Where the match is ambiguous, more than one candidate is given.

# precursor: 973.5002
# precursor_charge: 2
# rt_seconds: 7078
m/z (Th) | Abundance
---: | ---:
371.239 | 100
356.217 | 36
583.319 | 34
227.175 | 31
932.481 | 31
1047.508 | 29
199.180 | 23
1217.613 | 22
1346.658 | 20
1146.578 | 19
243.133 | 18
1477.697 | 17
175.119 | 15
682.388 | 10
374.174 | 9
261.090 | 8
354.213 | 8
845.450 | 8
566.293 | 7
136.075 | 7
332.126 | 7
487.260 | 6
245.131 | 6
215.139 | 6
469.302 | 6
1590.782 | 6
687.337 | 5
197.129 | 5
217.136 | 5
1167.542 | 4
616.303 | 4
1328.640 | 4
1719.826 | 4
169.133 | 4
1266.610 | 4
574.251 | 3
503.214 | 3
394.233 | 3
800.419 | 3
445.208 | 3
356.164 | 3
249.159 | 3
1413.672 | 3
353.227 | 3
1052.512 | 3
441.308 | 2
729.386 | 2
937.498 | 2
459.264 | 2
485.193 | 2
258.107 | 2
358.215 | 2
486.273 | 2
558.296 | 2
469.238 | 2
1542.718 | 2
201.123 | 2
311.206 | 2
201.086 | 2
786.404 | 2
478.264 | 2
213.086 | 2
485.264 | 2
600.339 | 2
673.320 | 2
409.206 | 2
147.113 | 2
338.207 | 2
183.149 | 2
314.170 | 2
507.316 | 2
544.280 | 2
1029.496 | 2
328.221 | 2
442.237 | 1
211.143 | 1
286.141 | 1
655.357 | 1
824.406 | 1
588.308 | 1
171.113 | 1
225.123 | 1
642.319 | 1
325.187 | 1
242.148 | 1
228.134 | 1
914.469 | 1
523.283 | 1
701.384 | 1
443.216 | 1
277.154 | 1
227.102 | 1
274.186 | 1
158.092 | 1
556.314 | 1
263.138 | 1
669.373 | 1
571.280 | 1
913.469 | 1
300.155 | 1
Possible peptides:
#1 IIELMEAVDSYVPDPVR [firm]
Matched intensity: 86%
Peak labels: 371.239 y3 | 356.217 b3 | 583.319 y5 | 227.175 b2 | 932.481 y8 | 1047.508 y9 | 199.180 a2 | 1217.613 y11 | 1346.658 y12 | 1146.578 y10 | 243.133 internal IE | 1477.697 y13 | 175.119 y1 | 682.388 y6 | 374.174 internal ELM | 261.090 internal ME | 354.213 y3-NH3 | 845.450 y7 | 566.293 y5-NH3 | 136.075 imm(Y) | 332.126 internal MEA | 487.260 internal IELM | 245.131 internal LM | 215.139 internal IE-CO | 469.302 b4 | 1590.782 y14 | 197.129 internal VP | 217.136 internal LM-CO | 1328.640 y12-H2O | 1719.826 y15 | 169.133 internal VP-CO | 503.214 internal ELME | 800.419 b7 | 445.208 internal LMEA | 356.164 internal ELM-H2O | 353.227 y3-H2O | 441.308 a4 | 729.386 b6 | 469.238 y4-NH3 | 201.086 internal EA | 213.086 internal PD | 600.339 b5 | 409.206 internal VPDP | 338.207 b3-H2O | 1029.496 y9-H2O | 328.221 a3 | 286.141 internal AVD | 171.113 internal AV | 225.123 internal IE-H2O | 914.469 y8-H2O | 701.384 a6 | 274.186 y2 | 158.092 y1-NH3 | 263.138 internal YV | 300.155 internal EAV

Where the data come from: The sample: organism: human gut metagenome; material: feces. Peptides were generated by digestion with trypsin. Instrument of acquisition: Q Exactive HF.